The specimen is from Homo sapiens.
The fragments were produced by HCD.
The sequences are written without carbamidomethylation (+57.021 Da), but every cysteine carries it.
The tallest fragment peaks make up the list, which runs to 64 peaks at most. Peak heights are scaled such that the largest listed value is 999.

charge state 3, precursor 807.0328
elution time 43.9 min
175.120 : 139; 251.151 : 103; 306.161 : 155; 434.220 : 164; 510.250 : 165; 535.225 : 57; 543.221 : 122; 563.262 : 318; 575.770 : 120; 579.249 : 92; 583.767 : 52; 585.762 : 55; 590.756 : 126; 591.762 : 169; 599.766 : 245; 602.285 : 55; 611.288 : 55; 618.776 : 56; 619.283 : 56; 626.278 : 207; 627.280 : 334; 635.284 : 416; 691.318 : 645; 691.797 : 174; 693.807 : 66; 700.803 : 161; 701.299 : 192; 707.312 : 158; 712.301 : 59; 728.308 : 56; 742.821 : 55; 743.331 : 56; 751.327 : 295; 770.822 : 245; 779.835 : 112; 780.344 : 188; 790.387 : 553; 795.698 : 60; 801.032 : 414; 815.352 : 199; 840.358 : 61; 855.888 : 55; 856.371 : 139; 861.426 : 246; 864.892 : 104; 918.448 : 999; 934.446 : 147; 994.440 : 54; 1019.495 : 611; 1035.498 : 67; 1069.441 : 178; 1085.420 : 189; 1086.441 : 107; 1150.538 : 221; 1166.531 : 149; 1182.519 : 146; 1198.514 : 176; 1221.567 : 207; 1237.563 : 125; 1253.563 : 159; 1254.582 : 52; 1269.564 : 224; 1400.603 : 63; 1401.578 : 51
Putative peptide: HIGSGEM(+15.99)GAGDGLAMTGAVQEQMR [about even, 55%]; or HIGSGEMGAGDGLAM(+15.99)TGAVQEQMR [about even, 45%]
Neutral mass: 2418.077 Da
Fragment assignments (top candidate): {"918.448": "y8", "691.318": "y5", "1019.495": "y9", "790.387": "y6", "635.284": "b14++", "801.032": "precursor-H2O+++", "563.262": "y4", "751.327": "b16++", "861.426": "y7", "770.822": "b17-H2O++", "599.766": "b13++", "1269.564": "b14", "1150.538": "y10", "1221.567": "y11", "626.278": "b14-H2O++", "815.352": "b18++", "701.299": "b15++ iso1", "1085.420": "b12", "1198.514": "b13", "691.797": "b15-H2O++", "510.250": "y9++", "434.220": "y3", "700.803": "b15++", "306.161": "y2", "175.120": "y1", "856.371": "b9", "590.756": "b13-H2O++", "543.221": "b12++", "575.770": "y10++", "779.835": "b17++", "864.892": "b19++", "251.151": "b2", "1400.603": "b15", "728.308": "b7", "855.888": "b19-H2O++", "602.285": "y11-H2O++", "611.288": "y11++"}